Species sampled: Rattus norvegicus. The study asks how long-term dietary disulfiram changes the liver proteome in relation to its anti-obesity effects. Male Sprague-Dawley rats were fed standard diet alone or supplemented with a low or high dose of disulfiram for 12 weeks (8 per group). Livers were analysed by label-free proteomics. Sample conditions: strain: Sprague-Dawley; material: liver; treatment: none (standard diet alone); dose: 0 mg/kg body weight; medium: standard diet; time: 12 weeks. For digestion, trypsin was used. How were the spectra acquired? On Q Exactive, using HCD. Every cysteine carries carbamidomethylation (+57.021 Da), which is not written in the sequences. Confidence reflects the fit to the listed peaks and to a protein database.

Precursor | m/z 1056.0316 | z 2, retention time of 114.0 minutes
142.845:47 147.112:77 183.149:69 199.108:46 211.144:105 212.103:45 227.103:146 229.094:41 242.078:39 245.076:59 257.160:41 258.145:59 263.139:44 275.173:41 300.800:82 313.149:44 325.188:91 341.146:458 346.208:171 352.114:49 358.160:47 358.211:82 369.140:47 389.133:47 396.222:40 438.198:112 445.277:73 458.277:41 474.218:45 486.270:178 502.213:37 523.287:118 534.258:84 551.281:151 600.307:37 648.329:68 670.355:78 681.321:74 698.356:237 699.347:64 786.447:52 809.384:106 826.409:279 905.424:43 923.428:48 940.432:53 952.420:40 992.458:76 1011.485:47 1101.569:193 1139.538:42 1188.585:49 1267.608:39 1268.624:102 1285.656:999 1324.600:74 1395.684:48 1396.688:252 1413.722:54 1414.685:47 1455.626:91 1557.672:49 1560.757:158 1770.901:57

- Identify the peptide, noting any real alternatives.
  - PENPLFQPSPSMNNLVAQK - very strong, 99%

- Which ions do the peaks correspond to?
  y1 at 147.112; int(PL-CO) at 183.149; a2 at 199.108; int(PL) at 211.144; int(NP) at 212.103; b2 at 227.103; int(NN) at 229.094; y2-H2O at 257.160; y2-NH3 at 258.145; y2 at 275.173; a3 at 313.149; int(NPL) at 325.188; b3 at 341.146; y3 at 346.208; int(PLF) at 358.211; b4 at 438.198; y4 at 445.277; int(PLFQ) at 486.270; a5 at 523.287; b5-NH3 at 534.258; b5 at 551.281; a6 at 670.355; b6-NH3 at 681.321; b6 at 698.356; y7 at 786.447; b7-NH3 at 809.384; b7 at 826.409; y10 at 1101.569; y12-NH3 at 1268.624; y12 at 1285.656; y13-NH3 at 1396.688; y13 at 1413.722; y16 at 1770.901